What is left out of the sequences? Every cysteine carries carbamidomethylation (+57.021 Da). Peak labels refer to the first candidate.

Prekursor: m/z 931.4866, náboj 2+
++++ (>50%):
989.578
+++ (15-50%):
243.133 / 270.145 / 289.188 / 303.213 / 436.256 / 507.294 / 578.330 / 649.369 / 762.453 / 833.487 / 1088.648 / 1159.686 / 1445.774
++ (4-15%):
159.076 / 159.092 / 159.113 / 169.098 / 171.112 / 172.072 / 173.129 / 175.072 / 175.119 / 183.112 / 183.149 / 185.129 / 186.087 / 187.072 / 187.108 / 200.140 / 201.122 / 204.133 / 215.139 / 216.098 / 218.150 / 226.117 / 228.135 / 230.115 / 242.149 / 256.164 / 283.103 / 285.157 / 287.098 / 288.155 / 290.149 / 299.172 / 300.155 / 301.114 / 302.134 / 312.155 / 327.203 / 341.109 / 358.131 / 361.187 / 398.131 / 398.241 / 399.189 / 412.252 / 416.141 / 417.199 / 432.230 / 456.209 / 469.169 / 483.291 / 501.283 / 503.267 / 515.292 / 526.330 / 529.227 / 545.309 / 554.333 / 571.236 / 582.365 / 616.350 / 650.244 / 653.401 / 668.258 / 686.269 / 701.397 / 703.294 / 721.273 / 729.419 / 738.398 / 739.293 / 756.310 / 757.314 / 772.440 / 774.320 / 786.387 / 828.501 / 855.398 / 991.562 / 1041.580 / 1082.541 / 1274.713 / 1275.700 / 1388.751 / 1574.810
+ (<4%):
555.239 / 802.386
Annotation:
y2 +AK: 218.15
y3 +A: 289.19
y4 +F: 436.26
y5 +A: 507.29
y6 +A: 578.33
y7 +A: 649.37
y8 +L: 762.45
y9 +A: 833.49
y11 +GV: 989.58
y12 +V: 1088.65
y13 +A: 1159.69
y14 +D: 1274.71
y15 +N: 1388.75
y16 +G: 1445.77
y17 +E: 1574.81
b2 +SS: 175.07
b3 +L: 288.16
b4 +E: 417.20
b7 +GND: 703.29
b8 +A: 774.32
y2-H2O: 200.14
y2-NH3: 201.12
b3-H2O: 270.15
b4-H2O: 399.19
b5-H2O: 456.21
b6-NH3: 571.24
b7-NH3: 686.27
b8-H2O: 756.31
internal-EG-CO: 159.08
internal-AV: 171.11
internal-GN: 172.07
internal-AL: 185.13
internal-EG: 187.07
internal-LE-CO: 215.14
internal-AVG: 228.14
internal-LE: 243.13
internal-VGV: 256.16
internal-EGN-H2O: 283.10
internal-GND: 287.10
internal-AAF: 290.15
internal-LEG: 300.16
internal-EGN: 301.11
internal-AVGV: 327.20
internal-AAAF: 361.19
internal-EGND: 416.14
Best match: SSLEGNDAVGVALAAAFAAK - 0.99
Modifications: none | Precursor error: +0.3 ppm | Intensity explained: 63% | Organism: Cupriavidus metallidurans | Observed mass: 1860.959 Da

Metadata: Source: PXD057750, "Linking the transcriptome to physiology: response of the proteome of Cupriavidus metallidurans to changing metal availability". Species: Cupriavidus metallidurans CH34. The sample: medium: Tris-buffered mineral salt medium with sodium gluconate. Digest: trypsin. The spectra come from Orbitrap Exploris 480, and fragmentation was by HCD.